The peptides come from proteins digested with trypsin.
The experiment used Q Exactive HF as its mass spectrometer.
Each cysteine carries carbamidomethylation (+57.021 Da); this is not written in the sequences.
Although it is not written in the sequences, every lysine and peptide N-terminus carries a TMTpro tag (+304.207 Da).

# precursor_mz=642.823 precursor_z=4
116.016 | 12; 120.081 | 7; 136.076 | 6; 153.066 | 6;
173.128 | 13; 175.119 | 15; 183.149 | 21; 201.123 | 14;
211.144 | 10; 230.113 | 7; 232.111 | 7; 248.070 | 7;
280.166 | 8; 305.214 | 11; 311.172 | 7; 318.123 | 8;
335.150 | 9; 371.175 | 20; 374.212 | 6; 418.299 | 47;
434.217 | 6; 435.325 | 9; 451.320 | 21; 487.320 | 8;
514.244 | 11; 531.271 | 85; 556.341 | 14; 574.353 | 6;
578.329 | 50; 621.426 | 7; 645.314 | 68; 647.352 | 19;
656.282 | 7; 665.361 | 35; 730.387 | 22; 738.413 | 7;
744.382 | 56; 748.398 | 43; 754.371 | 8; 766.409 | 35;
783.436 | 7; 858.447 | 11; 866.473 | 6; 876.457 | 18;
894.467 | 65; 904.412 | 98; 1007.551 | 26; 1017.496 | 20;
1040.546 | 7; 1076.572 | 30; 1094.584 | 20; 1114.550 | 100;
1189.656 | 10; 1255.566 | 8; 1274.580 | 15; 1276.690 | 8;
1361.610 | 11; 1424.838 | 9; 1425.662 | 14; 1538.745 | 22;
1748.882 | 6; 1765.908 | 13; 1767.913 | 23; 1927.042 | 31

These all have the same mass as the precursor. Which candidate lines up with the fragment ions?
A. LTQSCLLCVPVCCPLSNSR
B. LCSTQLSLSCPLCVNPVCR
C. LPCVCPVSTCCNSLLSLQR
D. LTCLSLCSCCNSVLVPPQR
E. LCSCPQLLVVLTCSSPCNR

B: LCSTQLSLSCPLCVNPVCR.

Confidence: very strong, 99%
Peak assignments:
173.128	LS-CO internal
175.119	y1
183.149	PL-CO internal
201.123	LS internal
211.144	PL internal
230.113	TQ internal
248.070	CS internal
305.214	intact tag
311.172	VNP internal
318.123	y2-NH3
335.150	y2
371.175	CPL internal
418.299	b1
434.217	y3
514.244	y4-NH3
531.271	y4
578.329	b2
645.314	y5
647.352	b3-H2O
665.361	b3
738.413	a4
744.382	y6
748.398	b4-H2O
766.409	b4
866.473	a5
876.457	b5-H2O
894.467	b5
904.412	y7
1007.551	b6
1017.496	y8
1076.572	b7-H2O
1094.584	b7
1114.550	y9
1189.656	b8-H2O
1274.580	y10
1276.690	b9-H2O
1361.610	y11